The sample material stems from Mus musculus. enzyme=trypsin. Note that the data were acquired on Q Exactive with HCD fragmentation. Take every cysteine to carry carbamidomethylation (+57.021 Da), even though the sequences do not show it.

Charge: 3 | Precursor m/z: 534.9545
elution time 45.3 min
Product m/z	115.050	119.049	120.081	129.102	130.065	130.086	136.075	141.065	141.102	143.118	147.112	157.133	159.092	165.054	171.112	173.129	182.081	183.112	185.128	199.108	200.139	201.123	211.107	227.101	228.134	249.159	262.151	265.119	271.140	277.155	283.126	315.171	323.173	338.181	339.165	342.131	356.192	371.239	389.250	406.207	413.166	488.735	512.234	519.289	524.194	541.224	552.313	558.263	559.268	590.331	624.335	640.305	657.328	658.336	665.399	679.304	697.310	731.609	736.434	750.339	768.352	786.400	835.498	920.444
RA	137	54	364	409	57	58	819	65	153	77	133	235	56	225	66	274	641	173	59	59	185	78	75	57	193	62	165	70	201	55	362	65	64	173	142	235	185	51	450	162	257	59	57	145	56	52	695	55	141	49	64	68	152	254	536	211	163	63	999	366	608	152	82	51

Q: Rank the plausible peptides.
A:
1. QVQPEDAVALYK[+114.0429]K (99%)

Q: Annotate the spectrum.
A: {"736.434": "y5", "136.075": "imm. Y", "552.313": "y3", "768.352": "b7", "665.399": "y4", "389.250": "y2", "129.102": "y1-H2O", "750.339": "b7-H2O", "413.166": "PEDA internal", "342.131": "PED internal", "157.133": "AL-CO internal", "679.304": "b6-H2O", "228.134": "b2", "356.192": "b3", "200.139": "a2", "338.181": "b3-H2O", "697.310": "b6", "406.207": "YK[+114.0429] internal", "519.289": "LYK[+114.0429] internal", "339.165": "b3-NH3", "147.112": "y1", "835.498": "y6", "143.118": "AV-CO internal", "211.107": "b2-NH3", "171.112": "AV internal", "624.335": "y10++", "249.159": "LY-CO internal", "185.128": "AL internal", "199.108": "PE-CO internal", "130.086": "y1-NH3", "227.101": "PE internal", "512.234": "PEDAV internal", "277.155": "LY internal", "371.239": "y2-H2O", "920.444": "b9-H2O", "590.331": "ALYK[+114.0429] internal"}

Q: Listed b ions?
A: b2, b3, b6 and b7.